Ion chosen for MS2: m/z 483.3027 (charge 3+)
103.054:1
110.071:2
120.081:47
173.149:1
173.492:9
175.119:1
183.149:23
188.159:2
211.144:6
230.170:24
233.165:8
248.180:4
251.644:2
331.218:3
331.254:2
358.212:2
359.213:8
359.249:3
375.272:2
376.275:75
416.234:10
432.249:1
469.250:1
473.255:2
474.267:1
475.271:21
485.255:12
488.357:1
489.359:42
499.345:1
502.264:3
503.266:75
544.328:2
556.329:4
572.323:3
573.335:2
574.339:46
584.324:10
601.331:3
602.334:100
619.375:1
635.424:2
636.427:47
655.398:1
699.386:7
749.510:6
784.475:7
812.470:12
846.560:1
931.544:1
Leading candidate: (tmt)-EGSVPIFIK(tmt) [0.99]
Modifications: a TMT 6/10/11-plex tag on the N-terminus and a TMT 6/10/11-plex tag on K9; Formula: C63[13C]8H116N12[15N]2O17; Calculated monoisotopic mass: 1446.8852 Da; Precursor error: +0.7 ppm; Backbone bonds with an ion: 8 of 8; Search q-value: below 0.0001; Precursor neutral mass: 1446.886 Da
Identified fragments: y1 at 376.275, y2 at 489.359, y3 at 636.427, y4 at 749.510, y5 at 846.560, b1 at 359.213, b2 at 416.234, b3 at 503.266, b4 at 602.334, b5 at 699.386, b6 at 812.470, y1-NH3 at 359.249, b3-H2O at 485.255, b4-H2O at 584.324, a1 at 331.218, a3 at 475.271, a4 at 574.339, a6 at 784.475, internal PI-CO at 183.149, internal PI at 211.144, internal PIF at 358.212, immonium F at 120.081, intact tag at 230.170

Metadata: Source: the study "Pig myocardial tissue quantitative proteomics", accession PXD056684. Sample organism: Sus scrofa domesticus. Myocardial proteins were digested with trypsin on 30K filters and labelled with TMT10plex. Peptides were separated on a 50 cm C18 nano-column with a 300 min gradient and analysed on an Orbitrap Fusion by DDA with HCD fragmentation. Sample details: strain: Large White; material: myocardial tissue. Peptides were generated by digestion with trypsin. Which instrument and fragmentation? Orbitrap Fusion and HCD.